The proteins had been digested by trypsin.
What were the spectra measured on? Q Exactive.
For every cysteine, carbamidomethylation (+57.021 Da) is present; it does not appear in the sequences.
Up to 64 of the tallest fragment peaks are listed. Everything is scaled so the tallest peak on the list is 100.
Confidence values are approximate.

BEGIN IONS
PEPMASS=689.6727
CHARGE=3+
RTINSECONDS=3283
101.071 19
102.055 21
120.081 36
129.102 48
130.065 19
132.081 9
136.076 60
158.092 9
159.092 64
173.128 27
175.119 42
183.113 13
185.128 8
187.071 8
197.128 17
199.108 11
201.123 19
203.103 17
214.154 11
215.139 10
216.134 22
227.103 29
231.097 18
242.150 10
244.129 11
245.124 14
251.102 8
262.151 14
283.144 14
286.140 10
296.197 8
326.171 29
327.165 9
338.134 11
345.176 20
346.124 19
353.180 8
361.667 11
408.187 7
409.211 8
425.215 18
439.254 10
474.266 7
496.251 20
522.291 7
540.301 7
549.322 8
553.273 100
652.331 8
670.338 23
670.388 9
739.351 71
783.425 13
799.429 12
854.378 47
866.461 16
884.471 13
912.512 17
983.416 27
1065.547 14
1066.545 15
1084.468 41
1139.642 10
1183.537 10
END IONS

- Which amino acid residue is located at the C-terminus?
  R, that is, arginine.

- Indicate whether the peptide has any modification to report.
  No.

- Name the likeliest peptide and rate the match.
    SKEPEVLTVTEDWGAYSR [very high]

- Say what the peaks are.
  102.055 imm E, 136.076 imm Y, 158.092 y1-NH3+, 159.092 imm W, 173.128 internal TV-CO, 175.119 y1+, 183.113 internal TV-H2O, 197.128 internal LT-H2O, 199.108 b2-NH3+, 201.123 internal TV, 203.103 internal TE-CO, 215.139 internal LT, 216.134 b2+, 227.103 internal EP, 231.097 internal TE, 245.124 y2-NH3+, 251.102 internal YS, 262.151 y2+, 286.140 b5++, 326.171 internal PEV, 327.165 b3-H2O+, 345.176 b3+, 346.124 internal TED, 361.667 y6-NH3++, 408.187 y3-NH3+, 425.215 y3+, 439.254 internal PEVL, 496.251 y4+, 540.301 internal PEVLT, 553.273 y5+, 652.331 b6-H2O+, 670.338 b6+, 739.351 y6+, 783.425 b7+, 854.378 y7+, 866.461 b8-H2O+, 884.471 b8+, 983.416 y8+, 1084.468 y9+, 1183.537 y10+

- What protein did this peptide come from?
  DUF1816 domain-containing protein (Synpcc7942_2118, Q31LC1), residues 66 to 83.

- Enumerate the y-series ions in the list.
  y1, y2, y3, y4, y5, y6, y7, y8, y9 and y10.